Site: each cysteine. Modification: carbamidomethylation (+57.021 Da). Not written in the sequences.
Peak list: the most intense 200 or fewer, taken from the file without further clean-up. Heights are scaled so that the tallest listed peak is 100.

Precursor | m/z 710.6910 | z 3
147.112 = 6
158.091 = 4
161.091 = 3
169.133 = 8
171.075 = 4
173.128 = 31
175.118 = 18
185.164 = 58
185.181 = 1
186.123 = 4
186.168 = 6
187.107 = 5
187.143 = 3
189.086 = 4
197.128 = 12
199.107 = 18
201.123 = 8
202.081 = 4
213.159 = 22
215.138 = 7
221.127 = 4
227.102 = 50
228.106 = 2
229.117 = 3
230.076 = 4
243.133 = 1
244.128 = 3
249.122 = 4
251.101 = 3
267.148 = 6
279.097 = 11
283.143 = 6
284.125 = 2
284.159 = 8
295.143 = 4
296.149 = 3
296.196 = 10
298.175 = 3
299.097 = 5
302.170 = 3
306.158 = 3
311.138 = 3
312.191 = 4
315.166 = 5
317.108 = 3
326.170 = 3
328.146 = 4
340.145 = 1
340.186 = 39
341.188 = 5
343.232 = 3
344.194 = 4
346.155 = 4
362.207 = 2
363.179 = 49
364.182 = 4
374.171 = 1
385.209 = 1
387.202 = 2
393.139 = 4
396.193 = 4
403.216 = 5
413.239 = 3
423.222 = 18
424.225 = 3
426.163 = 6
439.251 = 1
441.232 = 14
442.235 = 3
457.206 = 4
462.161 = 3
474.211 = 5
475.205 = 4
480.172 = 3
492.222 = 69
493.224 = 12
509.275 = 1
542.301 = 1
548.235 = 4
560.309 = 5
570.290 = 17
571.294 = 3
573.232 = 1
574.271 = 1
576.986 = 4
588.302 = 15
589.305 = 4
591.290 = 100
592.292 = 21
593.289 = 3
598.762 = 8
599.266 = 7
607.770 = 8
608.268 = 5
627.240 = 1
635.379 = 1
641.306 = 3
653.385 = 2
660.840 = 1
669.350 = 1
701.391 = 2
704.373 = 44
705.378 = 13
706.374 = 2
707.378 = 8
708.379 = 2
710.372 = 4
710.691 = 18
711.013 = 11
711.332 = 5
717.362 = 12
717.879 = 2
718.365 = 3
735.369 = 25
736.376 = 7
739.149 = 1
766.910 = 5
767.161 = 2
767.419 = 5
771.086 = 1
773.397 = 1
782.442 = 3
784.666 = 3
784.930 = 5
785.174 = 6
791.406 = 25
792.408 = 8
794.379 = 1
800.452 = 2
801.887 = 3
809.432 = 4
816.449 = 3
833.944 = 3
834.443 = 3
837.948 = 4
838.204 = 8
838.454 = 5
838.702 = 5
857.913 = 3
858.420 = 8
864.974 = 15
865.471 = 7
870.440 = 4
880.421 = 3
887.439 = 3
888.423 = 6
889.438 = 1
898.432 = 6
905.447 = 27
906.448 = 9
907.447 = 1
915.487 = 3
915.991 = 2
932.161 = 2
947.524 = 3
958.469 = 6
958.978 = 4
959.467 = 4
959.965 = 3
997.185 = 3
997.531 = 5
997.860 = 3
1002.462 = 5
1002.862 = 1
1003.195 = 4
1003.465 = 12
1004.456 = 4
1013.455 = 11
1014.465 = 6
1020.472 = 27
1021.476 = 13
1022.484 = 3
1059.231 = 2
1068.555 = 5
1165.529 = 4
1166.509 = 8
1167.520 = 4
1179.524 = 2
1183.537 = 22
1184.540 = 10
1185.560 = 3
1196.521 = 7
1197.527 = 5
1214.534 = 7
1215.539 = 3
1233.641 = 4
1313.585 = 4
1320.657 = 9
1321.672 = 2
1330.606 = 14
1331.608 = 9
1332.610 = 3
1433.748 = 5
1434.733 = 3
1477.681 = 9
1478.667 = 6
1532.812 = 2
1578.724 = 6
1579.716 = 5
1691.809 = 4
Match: IVPELTFFYDNSLVEGMR
Match confidence: 99%
PTMs: none | Molecular formula: C98H148N22O29S | Precursor mass error: +0.4 ppm | Cleavages seen: 15 of 17 | Source protein: Ribosome-binding factor A (rbfA, P0A7G4) | Protein's organism: Escherichia coli | Observed mass: 2129.051 Da | Residues the ladder does not order: I1-V2, P3-E4
Explained peaks:
- 158.091: y1-NH3
- 169.133: int VP-CO
- 173.128: int SL-CO
- 175.118: y1
- 185.164: a2
- 186.168: a2 M+1
- 187.143: int LT-CO
- 197.128: int VP
- 199.107: int PE-CO
- 201.123: int SL
- 202.081: int NS
- 213.159: b2
- 215.138: int LT
- 221.127: int TF-CO
- 227.102: int PE
- 228.106: int PE M+1
- 229.117: int VE
- 230.076: int DN
- 243.133: int EL
- 249.122: int TF
- 251.101: int YD-CO
- 267.148: int FF-CO
- 279.097: int YD
- 283.143: int FY-CO
- 295.143: int FF
- 299.097: int DNS-H2O
- 306.158: y2
- 311.138: int FY
- 315.166: int NSL
- 317.108: int DNS
- 326.170: int VPE
- 340.186: int PEL
- 341.188: int PEL M+1
- 344.194: int LTF-H2O
- 346.155: y3-NH3
- 362.207: int LTF
- 363.179: y3
- 364.182: y3 M+1
- 387.202: y7-H2O++
- 393.139: int YDN
- 396.193: int TFF
- 426.163: int FYD
- 439.251: b4
- 441.232: int PELT
- 442.235: int PELT M+1
- 474.211: y4-H2O
- 480.172: int YDNS
- 492.222: y4
- 493.224: y4 M+1
- 509.275: int LTFF
- 573.232: int FFYD
- 588.302: int PELTF
- 589.305: int PELTF M+1
- 591.290: y5
- 592.292: y5 M+1
- 635.379: b6-H2O
- 653.385: b6
- 704.373: y6
- 705.378: y6 M+1
- 710.691: prec+++
- 735.369: int PELTFF
- 736.376: int PELTFF M+1
- 773.397: y7-H2O
- 782.442: b7-H2O
- 791.406: y7
- 792.408: y7 M+1
- 800.452: b7
- 887.439: y8-H2O
- 888.423: y8-NH3
- 905.447: y8
- 906.448: y8 M+1
- 907.447: y8 M+2
- 947.524: b8
- 1002.462: y9-H2O
- 1020.472: y9
- 1021.476: y9 M+1
- 1022.484: y9 M+2
- 1165.529: y10-H2O
- 1166.509: y10-NH3
- 1167.520: y10-NH3 M+1
- 1183.537: y10
- 1184.540: y10 M+1
- 1313.585: y11-NH3
- 1330.606: y11
- 1331.608: y11 M+1
- 1332.610: y11 M+2
- 1477.681: y12
- 1578.724: y13
- 1579.716: y13 M+1
- 1691.809: y14

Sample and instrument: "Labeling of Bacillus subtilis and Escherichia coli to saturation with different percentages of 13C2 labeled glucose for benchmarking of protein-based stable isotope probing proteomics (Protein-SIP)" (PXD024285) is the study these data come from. Species listed for the study: Escherichia coli and Bacillus subtilis subsp. subtilis 6051-HGW. Proteins were cut into peptides with trypsin. Mass spectrometer: Q Exactive Plus. Fragmentation method: HCD.